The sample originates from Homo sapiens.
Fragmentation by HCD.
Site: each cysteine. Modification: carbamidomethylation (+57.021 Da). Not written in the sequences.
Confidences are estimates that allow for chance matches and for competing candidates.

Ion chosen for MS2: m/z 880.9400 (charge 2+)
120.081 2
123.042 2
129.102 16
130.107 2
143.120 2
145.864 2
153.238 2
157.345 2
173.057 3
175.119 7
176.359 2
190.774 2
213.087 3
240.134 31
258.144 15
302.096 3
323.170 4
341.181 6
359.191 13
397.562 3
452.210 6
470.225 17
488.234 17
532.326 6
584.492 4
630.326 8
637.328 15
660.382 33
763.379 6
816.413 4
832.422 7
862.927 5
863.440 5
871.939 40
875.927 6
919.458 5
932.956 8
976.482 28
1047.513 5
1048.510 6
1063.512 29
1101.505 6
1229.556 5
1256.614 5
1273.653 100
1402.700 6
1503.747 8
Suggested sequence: Q[+0.9840]KTEPLSGSGDQPLFR
Estimated probability: 99%
PTMs: deamidation on Q1
Molecular formula: C76H121N21O27
Precursor error: -4.9 ppm
Matched intensity: 79%
Cleavages seen: 11 of 15
Observed mass: 1759.865 Da
Order taken from the database: P5-L6, G10-D11, P13-F15
Fragment annotation:
120.08  immonium F
173.06  internal-GD
175.12  y1
240.13  b2-18
258.14  b2
341.18  b3-18
359.19  b3
470.23  b4-18
488.23  b4
532.33  y4
637.33  y12(2+)
660.38  y5
816.41  y15(2+)
832.42  y7
871.94  precursor-18(2+)
919.46  y8
976.48  y9
1063.51  y10
1101.51  b11
1229.56  b12
1256.61  y12-17
1273.65  y12
1402.70  y13
1503.75  y14